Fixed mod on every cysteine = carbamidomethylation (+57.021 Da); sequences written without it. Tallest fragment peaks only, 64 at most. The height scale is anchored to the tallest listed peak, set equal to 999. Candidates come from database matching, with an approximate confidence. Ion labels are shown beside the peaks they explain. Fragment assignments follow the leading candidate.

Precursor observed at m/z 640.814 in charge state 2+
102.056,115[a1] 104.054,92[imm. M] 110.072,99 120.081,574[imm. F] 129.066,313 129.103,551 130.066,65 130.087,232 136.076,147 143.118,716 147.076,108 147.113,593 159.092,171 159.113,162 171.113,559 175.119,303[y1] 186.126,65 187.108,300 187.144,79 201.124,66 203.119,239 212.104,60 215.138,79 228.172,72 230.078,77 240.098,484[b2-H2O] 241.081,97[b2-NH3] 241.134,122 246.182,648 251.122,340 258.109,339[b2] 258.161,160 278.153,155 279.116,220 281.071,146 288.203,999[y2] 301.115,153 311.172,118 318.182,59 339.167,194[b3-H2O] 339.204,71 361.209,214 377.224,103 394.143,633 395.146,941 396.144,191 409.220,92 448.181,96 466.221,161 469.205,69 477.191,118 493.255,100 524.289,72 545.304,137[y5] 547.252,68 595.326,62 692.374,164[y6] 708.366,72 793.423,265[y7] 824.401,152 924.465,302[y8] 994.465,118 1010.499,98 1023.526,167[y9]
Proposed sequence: EQVMTFAADIR - probable, 90%
Modified residues: none
Molecular formula: C55H89N15O18S
Explained intensity: 29%
Taxon: Neurospora crassa
Measured neutral mass: 1279.613 Da
Residues the ladder does not order: E1-Q2, A7-D9

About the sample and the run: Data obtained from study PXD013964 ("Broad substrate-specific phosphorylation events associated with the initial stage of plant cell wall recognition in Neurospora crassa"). In terms of species, the sample is from Neurospora crassa. Sample details: strain: FGSC 2489; genotype: wild type; medium: Vogel's salts, pre-grown on 2% sucrose; treatment: D-galacturonic acid + L-rhamnose; dose: 1 mM each; time: 2 minute. Protease: trypsin. Source instrument: Q Exactive.